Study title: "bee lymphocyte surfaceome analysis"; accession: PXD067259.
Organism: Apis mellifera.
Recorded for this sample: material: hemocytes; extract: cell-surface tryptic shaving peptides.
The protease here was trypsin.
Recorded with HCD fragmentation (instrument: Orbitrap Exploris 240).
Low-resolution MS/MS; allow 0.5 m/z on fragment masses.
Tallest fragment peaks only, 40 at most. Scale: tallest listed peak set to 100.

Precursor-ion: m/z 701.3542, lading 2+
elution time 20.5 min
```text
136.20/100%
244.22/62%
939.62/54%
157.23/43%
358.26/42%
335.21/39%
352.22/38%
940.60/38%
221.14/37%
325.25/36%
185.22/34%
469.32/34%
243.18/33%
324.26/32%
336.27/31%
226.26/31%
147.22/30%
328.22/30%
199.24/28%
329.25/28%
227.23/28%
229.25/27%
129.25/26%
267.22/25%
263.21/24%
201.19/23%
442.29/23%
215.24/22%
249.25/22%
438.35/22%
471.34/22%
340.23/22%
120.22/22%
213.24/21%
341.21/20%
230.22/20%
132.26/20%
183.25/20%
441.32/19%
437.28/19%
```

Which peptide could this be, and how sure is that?
YGNQPLEEINPK
Match probability: 0.99
Other possibilities: none close

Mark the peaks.
129.25 y(1)-H2O; 147.22 y(1); 221.14 b(2); 226.26 y(2)-H2O; 244.22 y(2); 335.21 b(3); 340.23 y(3)-H2O; 358.26 y(3); 471.34 y(4); 939.62 y(8); 940.60 y(8)+i

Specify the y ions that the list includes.
y1, y2, y3, y4 and y8.

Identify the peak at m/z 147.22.
m/z 147.22 is y(1): the last residue (K), charge 1+.

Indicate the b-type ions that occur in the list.
b2 and b3.